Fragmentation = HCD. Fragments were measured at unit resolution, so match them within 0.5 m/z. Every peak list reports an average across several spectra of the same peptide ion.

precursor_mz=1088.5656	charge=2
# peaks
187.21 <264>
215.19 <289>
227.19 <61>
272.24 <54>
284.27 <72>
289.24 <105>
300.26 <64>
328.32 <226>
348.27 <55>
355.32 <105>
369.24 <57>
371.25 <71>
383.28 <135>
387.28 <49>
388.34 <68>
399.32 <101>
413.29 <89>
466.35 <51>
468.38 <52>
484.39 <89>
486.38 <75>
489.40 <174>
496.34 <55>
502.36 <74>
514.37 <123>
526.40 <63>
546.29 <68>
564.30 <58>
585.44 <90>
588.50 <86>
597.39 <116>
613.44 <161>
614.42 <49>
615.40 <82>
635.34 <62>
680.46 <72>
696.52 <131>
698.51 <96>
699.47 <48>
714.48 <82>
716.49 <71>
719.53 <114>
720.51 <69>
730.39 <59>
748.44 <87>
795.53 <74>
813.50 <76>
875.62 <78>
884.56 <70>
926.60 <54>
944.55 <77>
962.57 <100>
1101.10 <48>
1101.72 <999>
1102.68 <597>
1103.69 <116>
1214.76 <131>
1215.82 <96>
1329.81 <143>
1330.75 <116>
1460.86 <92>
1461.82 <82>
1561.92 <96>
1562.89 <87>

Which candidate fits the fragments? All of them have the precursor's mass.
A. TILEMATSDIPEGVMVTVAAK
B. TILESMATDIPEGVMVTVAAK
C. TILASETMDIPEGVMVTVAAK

Option C: TILASETMDIPEGVMVTVAAK.

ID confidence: 99%
Identified fragments: 187.21 a2 | 215.19 b2 | 272.24 y3-NH3 | 289.24 y3 | 300.26 a3 | 328.32 b3 | 388.34 y4 | 399.32 b4 | 468.38 b5-H2O | 486.38 b5 | 489.40 y5 | 588.50 y6 | 597.39 b6-H2O | 615.40 b6 | 698.51 b7-H2O | 716.49 b7 | 719.53 y7 | 720.51 y7+i | 875.62 y9 | 944.55 b9-H2O | 962.57 b9 | 1101.72 y11 | 1102.68 y11+i | 1214.76 y12 | 1215.82 y12+i | 1329.81 y13 | 1330.75 y13+i | 1460.86 y14 | 1461.82 y14+i | 1561.92 y15 | 1562.89 y15+i